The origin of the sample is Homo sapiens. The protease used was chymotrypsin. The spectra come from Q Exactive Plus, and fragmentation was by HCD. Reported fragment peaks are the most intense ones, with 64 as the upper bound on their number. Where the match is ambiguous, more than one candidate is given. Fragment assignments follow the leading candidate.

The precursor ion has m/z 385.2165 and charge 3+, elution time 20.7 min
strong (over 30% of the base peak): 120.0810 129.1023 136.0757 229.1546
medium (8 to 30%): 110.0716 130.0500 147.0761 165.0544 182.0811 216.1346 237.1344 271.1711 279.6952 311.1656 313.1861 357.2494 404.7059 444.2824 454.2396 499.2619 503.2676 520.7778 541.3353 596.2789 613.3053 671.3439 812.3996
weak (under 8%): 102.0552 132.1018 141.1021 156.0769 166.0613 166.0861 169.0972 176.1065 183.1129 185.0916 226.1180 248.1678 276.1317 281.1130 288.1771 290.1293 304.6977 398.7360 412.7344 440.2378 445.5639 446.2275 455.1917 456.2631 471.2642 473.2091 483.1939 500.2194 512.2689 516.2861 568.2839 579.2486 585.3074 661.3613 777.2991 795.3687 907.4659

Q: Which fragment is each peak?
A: 132.1018: y1 | 229.1546: y2 | 271.1711: y5^2+ | 313.1861: int. PSK | 357.2494: y3 | 444.2824: y4 | 454.2396: b8-H2O^2+ | 471.2642: a4 | 499.2619: b4 | 500.2194: int. DRNN | 512.2689: y9-NH3^2+ | 520.7778: y9^2+ | 541.3353: y5 | 585.3074: a5 | 596.2789: b5-NH3 | 613.3053: b5 | 907.4659: b8-H2O

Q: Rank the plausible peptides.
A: LDRNNPSKPL, 0.99

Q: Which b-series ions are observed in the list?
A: b4 and b5.

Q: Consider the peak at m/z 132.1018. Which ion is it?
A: m/z 132.1018 is identified as y1, representing the last residue (L), charge 1+.

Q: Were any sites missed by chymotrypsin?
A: 1 found, after L1.